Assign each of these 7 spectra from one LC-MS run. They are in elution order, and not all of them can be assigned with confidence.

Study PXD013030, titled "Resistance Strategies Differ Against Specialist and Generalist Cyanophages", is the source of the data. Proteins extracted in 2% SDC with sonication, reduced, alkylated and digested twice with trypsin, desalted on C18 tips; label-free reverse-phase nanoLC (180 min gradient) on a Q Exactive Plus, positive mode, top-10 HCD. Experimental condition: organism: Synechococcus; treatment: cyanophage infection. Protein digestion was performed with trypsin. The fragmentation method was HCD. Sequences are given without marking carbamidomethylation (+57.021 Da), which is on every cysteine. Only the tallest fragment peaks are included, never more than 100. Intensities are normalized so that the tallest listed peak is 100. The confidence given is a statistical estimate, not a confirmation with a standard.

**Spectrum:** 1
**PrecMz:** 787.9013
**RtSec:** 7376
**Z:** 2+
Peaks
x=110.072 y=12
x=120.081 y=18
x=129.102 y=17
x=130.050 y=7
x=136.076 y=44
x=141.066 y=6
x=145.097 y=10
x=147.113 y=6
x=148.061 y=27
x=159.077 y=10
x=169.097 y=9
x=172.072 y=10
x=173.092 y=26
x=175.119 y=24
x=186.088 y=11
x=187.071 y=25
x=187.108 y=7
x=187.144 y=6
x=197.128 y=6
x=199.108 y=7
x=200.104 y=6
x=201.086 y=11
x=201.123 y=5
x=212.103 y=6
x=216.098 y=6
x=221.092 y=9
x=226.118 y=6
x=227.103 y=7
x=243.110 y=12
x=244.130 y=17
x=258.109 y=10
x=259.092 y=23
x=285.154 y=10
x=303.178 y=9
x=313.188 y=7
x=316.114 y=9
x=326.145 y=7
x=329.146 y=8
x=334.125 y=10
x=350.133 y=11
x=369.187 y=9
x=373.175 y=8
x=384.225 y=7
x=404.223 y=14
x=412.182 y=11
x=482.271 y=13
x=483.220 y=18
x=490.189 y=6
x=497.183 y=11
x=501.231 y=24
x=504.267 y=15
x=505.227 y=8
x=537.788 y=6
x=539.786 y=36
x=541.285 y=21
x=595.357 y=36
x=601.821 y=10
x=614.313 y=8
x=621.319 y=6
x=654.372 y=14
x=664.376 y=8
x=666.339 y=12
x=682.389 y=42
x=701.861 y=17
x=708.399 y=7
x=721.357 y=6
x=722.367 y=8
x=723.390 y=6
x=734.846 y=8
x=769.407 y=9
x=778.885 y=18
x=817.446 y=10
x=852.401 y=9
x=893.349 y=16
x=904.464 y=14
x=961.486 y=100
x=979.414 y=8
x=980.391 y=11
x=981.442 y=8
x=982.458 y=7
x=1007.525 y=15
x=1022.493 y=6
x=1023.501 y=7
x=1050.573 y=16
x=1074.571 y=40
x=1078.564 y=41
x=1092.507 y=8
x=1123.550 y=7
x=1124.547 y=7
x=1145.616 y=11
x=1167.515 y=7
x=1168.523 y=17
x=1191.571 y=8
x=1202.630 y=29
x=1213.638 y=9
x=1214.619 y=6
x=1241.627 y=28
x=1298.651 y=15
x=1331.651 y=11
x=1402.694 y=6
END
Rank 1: none found

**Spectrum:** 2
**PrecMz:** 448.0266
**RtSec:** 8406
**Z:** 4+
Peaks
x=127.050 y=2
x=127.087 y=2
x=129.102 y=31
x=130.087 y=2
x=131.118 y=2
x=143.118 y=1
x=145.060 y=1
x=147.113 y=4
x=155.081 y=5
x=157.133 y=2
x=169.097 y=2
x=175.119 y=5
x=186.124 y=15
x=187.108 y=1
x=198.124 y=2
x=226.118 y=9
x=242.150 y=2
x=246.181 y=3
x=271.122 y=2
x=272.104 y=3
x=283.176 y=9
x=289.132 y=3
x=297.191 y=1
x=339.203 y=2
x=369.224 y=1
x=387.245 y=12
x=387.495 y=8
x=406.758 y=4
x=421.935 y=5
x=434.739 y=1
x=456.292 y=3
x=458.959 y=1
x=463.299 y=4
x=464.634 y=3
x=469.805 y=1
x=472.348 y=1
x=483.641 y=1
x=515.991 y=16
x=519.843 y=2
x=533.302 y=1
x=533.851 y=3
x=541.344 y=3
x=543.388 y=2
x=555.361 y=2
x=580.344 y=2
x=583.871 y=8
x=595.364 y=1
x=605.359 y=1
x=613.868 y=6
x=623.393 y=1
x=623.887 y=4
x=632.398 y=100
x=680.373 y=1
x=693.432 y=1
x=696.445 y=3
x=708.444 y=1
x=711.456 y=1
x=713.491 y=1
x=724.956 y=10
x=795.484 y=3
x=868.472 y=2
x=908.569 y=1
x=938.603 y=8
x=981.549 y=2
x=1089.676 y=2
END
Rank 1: GSVPGKPGALLSIR[Methyl]PAVR (about even, 40%)
Identified fragments:
mz,ion
632.398,y12++
515.991,y15+++
186.124,internal GK
387.245,y15++++
724.956,y14++
283.176,internal PGK
226.118,b3-H2O+
583.871,y11++
387.495,y15++++ iso1
421.935,y12+++
175.119,y1+
155.081,internal PG
406.758,y7++
463.299,y8++
623.887,y12-NH3++
464.634,y13+++
696.445,y13++
795.484,y7-NH3+
555.361,y10++
519.843,y9++
339.203,internal PGAL
127.087,internal PG-CO
242.150,internal GAL
127.050,b2-H2O+
169.097,internal PA
580.344,b13-H2O++
187.108,internal SV
483.641,y14+++
680.373,b8+
145.060,b2+
908.569,y8-NH3+
595.364,y5-NH3+
623.393,y12-H2O++
708.444,y6-NH3+

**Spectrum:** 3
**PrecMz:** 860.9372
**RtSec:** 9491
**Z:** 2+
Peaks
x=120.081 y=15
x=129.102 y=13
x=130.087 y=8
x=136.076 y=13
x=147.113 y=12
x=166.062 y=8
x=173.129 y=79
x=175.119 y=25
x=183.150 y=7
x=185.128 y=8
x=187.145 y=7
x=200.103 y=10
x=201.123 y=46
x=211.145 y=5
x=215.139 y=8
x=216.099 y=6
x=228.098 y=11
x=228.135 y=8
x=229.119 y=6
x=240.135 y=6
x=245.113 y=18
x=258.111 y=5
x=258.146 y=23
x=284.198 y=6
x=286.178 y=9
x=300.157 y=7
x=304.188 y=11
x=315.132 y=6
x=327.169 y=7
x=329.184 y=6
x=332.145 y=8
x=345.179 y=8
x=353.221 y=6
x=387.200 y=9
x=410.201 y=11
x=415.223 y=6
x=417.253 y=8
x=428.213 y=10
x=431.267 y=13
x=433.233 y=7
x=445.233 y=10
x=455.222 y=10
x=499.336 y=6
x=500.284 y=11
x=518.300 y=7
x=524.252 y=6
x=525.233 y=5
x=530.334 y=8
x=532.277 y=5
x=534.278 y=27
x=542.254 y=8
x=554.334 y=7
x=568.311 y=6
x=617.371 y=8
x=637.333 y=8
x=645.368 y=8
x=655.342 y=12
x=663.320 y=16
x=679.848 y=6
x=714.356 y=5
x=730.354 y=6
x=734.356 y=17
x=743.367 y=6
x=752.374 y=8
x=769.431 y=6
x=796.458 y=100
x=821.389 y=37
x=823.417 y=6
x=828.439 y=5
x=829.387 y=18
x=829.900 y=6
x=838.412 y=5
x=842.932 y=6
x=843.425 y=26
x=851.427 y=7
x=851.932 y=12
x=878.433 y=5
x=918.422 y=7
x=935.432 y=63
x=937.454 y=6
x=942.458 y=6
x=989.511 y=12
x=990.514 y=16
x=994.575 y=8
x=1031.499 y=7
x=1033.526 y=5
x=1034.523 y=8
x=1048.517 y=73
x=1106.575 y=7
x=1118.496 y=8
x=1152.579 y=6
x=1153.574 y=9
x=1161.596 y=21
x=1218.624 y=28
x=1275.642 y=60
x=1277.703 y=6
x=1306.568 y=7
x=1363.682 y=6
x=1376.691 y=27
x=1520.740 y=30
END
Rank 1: SIGSTGGLLNSAETE[Methyl]E[Methyl]K (highly likely, 90%)
Mods: methylation on E15 and methylation on E16
Identified fragments:
mz,ion
173.129,a2+
1048.517,y9+
935.432,y8+
1275.642,y12+
201.123,b2+
821.389,y7+
1520.740,y15+
1218.624,y11+
534.278,y4+
1376.691,y13+
258.146,b3+
1161.596,y10+
245.113,internal TE[Methyl]
734.356,y6+
663.320,y5+
129.102,y1-H2O+
147.113,y1+
655.342,b8-H2O+
851.932,prec-H2O++
428.213,b5-H2O+
542.254,b7-H2O+
130.087,y1-NH3+
228.135,internal LN
345.179,b4+
433.233,y3+
327.169,b4-H2O+
1031.499,y9-NH3+
679.848,y13-H2O++
329.184,internal TGGL
240.135,b3-H2O+
415.223,y3-H2O+
216.099,internal TGG
284.198,internal GLL

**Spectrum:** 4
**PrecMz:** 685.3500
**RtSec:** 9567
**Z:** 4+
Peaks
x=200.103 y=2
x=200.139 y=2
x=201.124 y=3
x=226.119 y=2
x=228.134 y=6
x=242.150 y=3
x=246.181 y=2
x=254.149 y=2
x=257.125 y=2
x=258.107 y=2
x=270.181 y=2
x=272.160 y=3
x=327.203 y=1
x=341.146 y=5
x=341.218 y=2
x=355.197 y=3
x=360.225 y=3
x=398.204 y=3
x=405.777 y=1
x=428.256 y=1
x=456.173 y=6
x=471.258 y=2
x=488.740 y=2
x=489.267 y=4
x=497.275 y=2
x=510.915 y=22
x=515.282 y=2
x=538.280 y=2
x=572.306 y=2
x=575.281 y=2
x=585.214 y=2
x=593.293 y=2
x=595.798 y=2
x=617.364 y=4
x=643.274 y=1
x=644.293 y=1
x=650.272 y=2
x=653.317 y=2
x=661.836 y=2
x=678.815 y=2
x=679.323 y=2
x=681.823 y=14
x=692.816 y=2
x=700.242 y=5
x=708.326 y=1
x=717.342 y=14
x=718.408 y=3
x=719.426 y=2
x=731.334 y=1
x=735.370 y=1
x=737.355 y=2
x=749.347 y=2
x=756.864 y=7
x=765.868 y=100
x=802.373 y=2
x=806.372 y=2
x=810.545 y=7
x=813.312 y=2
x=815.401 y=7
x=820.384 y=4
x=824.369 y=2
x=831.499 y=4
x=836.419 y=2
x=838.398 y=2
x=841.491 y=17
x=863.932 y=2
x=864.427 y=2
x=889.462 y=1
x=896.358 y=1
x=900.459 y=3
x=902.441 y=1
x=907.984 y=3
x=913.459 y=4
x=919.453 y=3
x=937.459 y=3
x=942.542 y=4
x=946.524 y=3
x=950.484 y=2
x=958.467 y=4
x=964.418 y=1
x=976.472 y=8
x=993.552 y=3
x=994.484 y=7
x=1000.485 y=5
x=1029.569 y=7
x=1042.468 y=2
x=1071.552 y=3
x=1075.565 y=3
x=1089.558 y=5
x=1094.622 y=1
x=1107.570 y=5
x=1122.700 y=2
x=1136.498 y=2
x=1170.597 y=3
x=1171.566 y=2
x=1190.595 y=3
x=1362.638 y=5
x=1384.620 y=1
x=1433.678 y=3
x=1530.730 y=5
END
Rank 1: GLTTGYESAVAIPSAGDAEDLTKENVK selected as M+2 (highly likely, 90%)
Mods: none
Identified fragments:
mz,ion
831.499,y7+
489.267,y4+
617.364,y5+
946.524,y8+
355.197,b4-H2O+
1075.565,y9+
718.408,y6+
360.225,y3+
272.160,b3+
246.181,y2+
471.258,y4-H2O+
575.281,b6-H2O+
538.280,y9++
254.149,b3-H2O+
593.293,b6+

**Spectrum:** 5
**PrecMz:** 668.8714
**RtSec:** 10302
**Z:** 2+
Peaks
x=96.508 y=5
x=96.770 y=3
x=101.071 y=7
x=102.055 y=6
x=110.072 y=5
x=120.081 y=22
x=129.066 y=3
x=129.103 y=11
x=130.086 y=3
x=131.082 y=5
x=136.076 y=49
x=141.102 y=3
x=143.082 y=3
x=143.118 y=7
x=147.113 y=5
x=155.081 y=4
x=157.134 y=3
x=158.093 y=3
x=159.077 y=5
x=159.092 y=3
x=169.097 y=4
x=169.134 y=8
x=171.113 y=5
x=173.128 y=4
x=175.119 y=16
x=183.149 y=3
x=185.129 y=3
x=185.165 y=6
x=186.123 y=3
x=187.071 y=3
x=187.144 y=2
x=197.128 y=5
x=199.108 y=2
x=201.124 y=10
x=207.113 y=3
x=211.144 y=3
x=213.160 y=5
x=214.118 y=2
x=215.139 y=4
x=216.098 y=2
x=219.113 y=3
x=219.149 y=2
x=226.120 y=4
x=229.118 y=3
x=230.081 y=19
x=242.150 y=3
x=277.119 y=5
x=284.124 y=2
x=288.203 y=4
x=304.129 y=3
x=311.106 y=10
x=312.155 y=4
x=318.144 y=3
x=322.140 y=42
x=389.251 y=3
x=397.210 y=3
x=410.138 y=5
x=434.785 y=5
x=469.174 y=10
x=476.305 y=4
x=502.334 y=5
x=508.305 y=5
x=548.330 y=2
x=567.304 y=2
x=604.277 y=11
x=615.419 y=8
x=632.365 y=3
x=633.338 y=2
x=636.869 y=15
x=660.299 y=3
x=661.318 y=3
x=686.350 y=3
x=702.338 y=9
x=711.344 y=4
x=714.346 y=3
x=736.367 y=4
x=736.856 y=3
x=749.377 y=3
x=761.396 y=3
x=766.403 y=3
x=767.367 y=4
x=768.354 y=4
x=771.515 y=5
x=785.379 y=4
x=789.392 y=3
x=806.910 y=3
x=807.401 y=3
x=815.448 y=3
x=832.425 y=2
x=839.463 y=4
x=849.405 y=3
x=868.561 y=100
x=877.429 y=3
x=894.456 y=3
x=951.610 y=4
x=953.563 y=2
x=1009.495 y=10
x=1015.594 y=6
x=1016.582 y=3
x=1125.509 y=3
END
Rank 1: unidentified

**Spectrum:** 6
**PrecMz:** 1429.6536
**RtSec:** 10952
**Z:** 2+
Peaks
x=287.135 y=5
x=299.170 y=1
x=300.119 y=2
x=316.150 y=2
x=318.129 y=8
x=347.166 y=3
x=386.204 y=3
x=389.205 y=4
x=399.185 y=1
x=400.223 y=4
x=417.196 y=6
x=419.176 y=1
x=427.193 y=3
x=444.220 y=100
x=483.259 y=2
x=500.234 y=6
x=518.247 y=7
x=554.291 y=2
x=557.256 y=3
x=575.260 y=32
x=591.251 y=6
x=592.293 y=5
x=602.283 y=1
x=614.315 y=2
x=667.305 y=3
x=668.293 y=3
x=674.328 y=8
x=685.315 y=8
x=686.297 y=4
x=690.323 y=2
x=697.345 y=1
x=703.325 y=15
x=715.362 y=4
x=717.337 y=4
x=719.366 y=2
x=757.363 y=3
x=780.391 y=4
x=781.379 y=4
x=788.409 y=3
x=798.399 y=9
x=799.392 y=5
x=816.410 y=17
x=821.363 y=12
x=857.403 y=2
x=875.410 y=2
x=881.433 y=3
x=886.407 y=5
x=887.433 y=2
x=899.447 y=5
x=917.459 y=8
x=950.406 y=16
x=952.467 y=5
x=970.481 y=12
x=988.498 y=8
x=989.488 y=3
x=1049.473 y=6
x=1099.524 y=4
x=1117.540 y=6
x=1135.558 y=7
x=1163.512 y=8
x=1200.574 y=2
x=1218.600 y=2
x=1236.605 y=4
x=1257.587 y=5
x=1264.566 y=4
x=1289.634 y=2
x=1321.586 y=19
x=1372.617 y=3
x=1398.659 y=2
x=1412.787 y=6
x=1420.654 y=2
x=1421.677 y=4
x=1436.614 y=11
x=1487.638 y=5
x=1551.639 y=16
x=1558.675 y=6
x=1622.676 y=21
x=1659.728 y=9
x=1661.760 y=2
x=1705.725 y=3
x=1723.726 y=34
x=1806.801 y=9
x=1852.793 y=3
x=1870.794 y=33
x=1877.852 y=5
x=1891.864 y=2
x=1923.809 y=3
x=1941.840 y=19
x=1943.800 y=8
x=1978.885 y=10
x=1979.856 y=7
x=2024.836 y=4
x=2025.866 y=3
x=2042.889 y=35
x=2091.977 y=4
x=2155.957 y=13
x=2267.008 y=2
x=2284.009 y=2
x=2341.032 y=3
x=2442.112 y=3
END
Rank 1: none found

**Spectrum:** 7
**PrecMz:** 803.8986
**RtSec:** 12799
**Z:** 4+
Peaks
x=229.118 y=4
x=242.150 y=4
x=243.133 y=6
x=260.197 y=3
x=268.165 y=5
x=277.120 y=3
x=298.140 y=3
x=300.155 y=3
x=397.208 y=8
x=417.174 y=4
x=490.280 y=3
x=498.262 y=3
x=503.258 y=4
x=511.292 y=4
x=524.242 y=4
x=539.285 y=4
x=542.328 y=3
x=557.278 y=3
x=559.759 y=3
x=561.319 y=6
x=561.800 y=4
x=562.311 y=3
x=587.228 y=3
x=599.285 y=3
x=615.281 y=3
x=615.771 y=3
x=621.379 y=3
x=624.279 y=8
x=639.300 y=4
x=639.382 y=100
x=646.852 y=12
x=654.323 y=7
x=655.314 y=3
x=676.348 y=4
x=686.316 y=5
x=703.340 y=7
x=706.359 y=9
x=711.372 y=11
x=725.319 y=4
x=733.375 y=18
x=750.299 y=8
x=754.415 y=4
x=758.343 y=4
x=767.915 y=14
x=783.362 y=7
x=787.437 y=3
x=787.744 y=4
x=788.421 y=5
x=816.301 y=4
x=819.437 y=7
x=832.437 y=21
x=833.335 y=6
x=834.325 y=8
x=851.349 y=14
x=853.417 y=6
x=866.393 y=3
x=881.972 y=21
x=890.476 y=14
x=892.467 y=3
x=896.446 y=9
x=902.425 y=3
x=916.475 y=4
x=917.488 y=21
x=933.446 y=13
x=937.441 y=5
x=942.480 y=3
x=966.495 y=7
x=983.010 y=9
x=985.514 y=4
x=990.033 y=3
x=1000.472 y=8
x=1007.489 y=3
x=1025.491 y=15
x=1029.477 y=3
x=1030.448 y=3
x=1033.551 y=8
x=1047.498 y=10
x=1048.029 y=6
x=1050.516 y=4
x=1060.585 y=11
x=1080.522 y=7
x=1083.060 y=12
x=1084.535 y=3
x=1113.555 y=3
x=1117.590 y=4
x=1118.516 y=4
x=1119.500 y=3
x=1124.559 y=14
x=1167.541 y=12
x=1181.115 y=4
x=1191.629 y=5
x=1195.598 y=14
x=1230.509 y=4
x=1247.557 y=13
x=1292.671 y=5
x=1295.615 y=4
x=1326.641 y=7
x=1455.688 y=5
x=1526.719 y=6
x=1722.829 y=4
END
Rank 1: YTQDNQTPVAEMAVQ[Deamidated]IEGLRPDDPPGQLK selected as M+1 (highly likely, 90%)
Mods: deamidation on Q15
Identified fragments:
mz,ion
639.382,y6+
917.488,y17++
881.972,y16++
832.437,y15++
767.915,y14++
851.349,b7+
1247.557,b11+
1083.060,y20++
646.852,y12++
711.372,y13++
983.010,y18++
834.325,b7-NH3+
397.208,internal PVAE
750.299,b6+
966.495,y9+
243.133,internal Q[Deamidated]I
833.335,b7-H2O+
268.165,internal PVA
1181.115,y22++
1118.516,b10+
754.415,y7+
242.150,internal QL
229.118,internal VQ[Deamidated]
787.744,y22+++
561.800,y10++
1030.448,b9-NH3+
260.197,y2+
542.328,y5+
300.155,internal VAE
599.285,internal PVAEMA